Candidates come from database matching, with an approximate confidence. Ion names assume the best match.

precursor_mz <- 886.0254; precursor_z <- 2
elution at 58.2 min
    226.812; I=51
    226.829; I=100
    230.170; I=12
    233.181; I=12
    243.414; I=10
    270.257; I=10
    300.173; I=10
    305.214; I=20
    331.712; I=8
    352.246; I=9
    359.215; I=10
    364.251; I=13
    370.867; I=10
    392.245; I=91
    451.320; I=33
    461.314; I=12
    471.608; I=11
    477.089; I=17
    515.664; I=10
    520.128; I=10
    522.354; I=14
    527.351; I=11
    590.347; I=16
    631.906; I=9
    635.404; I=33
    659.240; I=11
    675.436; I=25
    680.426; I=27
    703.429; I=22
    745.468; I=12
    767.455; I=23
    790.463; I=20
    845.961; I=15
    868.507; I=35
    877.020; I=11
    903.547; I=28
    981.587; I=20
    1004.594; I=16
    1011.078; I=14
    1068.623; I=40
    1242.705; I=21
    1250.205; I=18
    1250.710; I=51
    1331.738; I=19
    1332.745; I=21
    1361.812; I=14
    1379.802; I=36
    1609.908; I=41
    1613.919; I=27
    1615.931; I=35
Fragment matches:
y_1+: 451.320
y_2+: 522.354
y_4+: 680.426
y_5+: 767.455
y_6+: 868.507
y_7+: 981.587
y_8+: 1068.623
y_11+: 1379.802
b_1+: 392.245
b_3+: 590.347
b_4+: 703.429
b_5+: 790.463
b_6+: 903.547
b_7+: 1004.594
a_1+: 364.251
a_4+: 675.436
parent-H2O++: 877.020
cleaved tag: 305.214
Interpretation: [TMTpro]-SPTISITSGTAK[TMTpro] (99%)
Matched intensity: 43%
Backbone bonds with an ion: 9 of 11
Measured neutral mass: 1770.036 Da
Residues the ladder does not order: P2-T3, G9-T10

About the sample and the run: The sample was sourced from Bdellovibrio bacteriovorus HD100. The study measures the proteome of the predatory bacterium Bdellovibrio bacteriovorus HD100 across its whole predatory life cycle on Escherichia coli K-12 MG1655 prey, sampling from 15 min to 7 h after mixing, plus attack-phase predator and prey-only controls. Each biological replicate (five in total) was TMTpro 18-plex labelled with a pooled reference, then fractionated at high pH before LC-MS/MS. Sample conditions: strain: HD100 and K-12 MG1655; material: cell pellet; genotype: wild type; medium: Ca/HEPES buffer. Digested with trypsin. Instrument used: Orbitrap Fusion Lumos.